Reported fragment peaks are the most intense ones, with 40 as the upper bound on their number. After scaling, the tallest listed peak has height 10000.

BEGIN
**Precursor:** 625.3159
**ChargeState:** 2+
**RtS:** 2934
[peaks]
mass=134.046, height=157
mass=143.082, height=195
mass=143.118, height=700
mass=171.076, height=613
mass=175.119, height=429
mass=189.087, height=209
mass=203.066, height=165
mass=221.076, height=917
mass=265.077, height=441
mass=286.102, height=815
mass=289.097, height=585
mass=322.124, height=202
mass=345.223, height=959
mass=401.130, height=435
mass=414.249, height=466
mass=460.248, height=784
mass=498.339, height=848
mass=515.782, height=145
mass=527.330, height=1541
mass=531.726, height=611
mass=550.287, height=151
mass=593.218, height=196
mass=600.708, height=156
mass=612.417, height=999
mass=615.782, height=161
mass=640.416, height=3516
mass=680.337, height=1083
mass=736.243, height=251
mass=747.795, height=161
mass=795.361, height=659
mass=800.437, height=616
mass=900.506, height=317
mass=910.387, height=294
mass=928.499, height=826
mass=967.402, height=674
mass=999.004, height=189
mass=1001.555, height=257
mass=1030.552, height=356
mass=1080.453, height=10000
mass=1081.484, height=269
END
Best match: RSVALIC[+57.0215]QTSD
ID confidence: almost certain, 99%
Competing matches: n/a
Mods: carbamidomethylation on C7; Precursor mass error: +3.2 ppm; Backbone bonds with an ion: 7 of 10; Measured neutral mass: 1248.617 Da
Fragment matches: y(1) at 134.046 | y(2) at 221.076 | y(3) at 322.124 | b(4) at 414.249 | b(5) at 527.330 | b(6) at 640.416 | b(7) at 800.437 | b(8) at 928.499 | y(2)-H2O at 203.066 | b(10)-NH3++ at 550.287 | a(6) at 612.417 | a(8) at 900.506

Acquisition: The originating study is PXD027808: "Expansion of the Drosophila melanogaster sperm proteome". Taxonomy: Drosophila melanogaster. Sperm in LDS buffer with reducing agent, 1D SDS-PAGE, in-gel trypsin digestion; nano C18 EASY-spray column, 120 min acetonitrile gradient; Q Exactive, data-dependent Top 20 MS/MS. Recorded for this sample: strain: w1118; material: sperm from seminal vesicles; time: 7 days old; medium: cornmeal medium. For digestion, trypsin was used. MS/MS acquired on Q Exactive.